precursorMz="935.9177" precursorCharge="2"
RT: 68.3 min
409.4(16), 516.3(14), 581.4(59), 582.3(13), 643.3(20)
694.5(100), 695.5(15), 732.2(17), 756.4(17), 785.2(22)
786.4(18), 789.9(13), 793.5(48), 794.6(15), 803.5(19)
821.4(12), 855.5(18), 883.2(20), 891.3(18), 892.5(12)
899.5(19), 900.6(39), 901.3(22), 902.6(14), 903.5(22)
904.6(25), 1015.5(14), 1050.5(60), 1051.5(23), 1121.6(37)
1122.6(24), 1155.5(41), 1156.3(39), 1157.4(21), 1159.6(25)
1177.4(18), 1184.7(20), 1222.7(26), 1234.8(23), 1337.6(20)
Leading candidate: ESTDTDTAEQVID[+57.0215]SFR
Certainty: 80%
Measured neutral mass: 1869.821 Da
Annotation:
409.4 → y3+
516.3 → b5-H2O+
581.4 → y4+
582.3 → y4+ isotope
694.5 → y5+
695.5 → y5+ isotope
793.5 → y6+
794.6 → y6+ isotope
821.4 → b8+
903.5 → y7-H2O+
904.6 → y7-NH3+
1050.5 → y8+
1051.5 → y8+ isotope
1121.6 → y9+
1122.6 → y9+ isotope
1159.6 → b11-H2O+
1177.4 → b11+
1222.7 → y10+
1337.6 → y11+

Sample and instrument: The sample comes from Drosophila melanogaster. The study identifies in vivo interaction partners of the toxic C9orf72 arginine-rich dipeptide repeat proteins (polyGR, polyPR) in adult Drosophila neurons. Tagged dipeptide proteins were expressed in adult neurons and purified by tandem affinity purification for LC-MS/MS, with polyGA as negative control and three independent replicates. Experimental condition: material: brain (adult neurons); genotype: elavGS-driven polyPR (90-100 repeats) with GSTAP tag; treatment: bait: polyPR; extract: tandem affinity purification (GSTAP). Cleaved with trypsin. Note that the data were acquired on LTQ Orbitrap Velos with CID fragmentation. Low-resolution MS/MS; allow 0.5 m/z on fragment masses.